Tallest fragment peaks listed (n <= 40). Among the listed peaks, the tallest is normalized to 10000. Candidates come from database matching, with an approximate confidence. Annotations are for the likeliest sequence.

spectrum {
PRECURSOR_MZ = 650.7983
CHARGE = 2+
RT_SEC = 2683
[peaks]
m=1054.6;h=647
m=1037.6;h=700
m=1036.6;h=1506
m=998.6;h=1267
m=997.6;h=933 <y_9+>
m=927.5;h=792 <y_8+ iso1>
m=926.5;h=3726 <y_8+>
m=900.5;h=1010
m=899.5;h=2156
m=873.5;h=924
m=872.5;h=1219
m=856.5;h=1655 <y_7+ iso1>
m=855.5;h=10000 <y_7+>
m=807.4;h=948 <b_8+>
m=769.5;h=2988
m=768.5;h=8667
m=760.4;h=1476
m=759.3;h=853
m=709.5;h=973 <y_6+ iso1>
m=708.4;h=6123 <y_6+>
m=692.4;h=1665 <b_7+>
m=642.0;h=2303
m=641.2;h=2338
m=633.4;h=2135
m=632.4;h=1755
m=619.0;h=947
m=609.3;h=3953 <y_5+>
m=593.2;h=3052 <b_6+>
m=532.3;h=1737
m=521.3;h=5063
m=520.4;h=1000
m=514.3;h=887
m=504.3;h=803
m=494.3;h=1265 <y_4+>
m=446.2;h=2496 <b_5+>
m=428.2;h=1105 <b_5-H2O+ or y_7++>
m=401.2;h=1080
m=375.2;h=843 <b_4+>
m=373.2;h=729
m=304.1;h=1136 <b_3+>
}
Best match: MGDAAFVDSM(ox)IK (99%)
PTMs: oxidation on M10
Cleavages seen: 6 of 11
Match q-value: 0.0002
Protein: Acetyl-CoA acetyltransferase (thlA, Q18AR0)
Protein positions: 134-145
Measured neutral mass: 1299.582 Da

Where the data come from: Organism: Clostridioides difficile 630. Sample details: strain: 630Δerm; material: cells; extract: cytosolic protein fraction; medium: brain heart infusion (BHI) complex medium; time: late exponential phase; internal standard: 15N-labelled cells grown on 15N-CDCM. The sample was digested using trypsin. Recorded with CID fragmentation (instrument: LTQ Orbitrap Velos). Fragments were measured at unit resolution, so match them within 0.5 m/z.